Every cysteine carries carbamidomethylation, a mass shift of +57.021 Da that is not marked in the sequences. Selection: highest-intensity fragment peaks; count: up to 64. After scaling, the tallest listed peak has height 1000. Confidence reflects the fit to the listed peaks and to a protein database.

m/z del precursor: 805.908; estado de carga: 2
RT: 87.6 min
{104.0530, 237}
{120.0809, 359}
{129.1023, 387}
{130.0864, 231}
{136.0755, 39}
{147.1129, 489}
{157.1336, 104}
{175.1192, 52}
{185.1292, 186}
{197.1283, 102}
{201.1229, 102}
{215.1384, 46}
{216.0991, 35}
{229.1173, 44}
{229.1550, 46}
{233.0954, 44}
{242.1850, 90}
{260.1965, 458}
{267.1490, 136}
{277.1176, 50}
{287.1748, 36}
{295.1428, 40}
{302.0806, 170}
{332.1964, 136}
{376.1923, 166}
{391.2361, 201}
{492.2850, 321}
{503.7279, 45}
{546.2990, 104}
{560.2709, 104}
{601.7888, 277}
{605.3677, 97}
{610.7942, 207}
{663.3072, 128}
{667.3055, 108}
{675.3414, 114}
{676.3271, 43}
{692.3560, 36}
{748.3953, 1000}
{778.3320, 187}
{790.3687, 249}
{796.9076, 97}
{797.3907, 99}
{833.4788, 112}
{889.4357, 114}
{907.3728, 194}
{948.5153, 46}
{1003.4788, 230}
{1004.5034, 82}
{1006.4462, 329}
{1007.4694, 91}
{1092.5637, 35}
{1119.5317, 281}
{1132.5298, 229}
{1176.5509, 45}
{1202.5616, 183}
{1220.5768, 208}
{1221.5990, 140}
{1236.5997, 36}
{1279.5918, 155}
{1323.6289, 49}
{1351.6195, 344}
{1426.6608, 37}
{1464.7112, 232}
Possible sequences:
1) DIRYDDEVITMLK, probability 0.99
Intensity explained: 69%
Backbone bonds with an ion: 10 of 12
Stretches of unproven order: R3-D5
Assigned peaks: 104.0530 is imm. M | 129.1023 is y1-18 | 130.0864 is y1-17 | 136.0755 is imm. Y | 147.1129 is y1 | 197.1283 is IT-18 internal | 201.1229 is a2 | 215.1384 is IT internal | 229.1173 is b2 | 233.0954 is TM internal | 242.1850 is y2-18 | 260.1965 is y2 | 391.2361 is y3 | 492.2850 is y4 | 503.7279 is b8^2 | 560.2709 is b9^2 | 601.7888 is b10-18^2 | 605.3677 is y5 | 610.7942 is b10^2 | 663.3072 is b5 | 667.3055 is b11-18^2 | 748.3953 is y12^2 | 778.3320 is b6 | 796.9076 is prec-18^2 | 797.3907 is prec-17^2 | 833.4788 is y7 | 907.3728 is b7 | 948.5153 is y8 | 1006.4462 is b8 | 1119.5317 is b9 | 1202.5616 is b10-18 | 1220.5768 is b10 | 1323.6289 is a11 | 1351.6195 is b11 | 1464.7112 is b12

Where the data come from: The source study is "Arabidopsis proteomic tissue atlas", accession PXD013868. The sample originates from Arabidopsis thaliana. Sample conditions: strain: Columbia-0; genotype: wild type. The peptides result from digestion with trypsin. Tandem mass spectra were obtained on Q Exactive HF by means of HCD fragmentation.